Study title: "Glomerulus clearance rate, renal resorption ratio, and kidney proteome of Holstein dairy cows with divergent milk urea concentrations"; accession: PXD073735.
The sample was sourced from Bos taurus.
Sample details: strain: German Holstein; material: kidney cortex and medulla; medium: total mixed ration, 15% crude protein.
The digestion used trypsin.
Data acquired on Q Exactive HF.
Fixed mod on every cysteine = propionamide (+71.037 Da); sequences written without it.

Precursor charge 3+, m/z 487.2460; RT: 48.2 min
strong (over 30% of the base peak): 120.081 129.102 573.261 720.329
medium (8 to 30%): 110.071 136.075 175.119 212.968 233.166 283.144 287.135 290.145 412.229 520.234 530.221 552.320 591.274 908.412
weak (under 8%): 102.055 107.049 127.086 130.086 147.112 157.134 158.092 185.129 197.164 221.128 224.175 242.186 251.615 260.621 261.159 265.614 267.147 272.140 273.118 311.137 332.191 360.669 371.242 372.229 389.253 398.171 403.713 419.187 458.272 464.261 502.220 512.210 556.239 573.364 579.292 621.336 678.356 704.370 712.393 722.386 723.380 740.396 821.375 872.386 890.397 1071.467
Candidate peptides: unassigned
Neutral mass: 1458.716 Da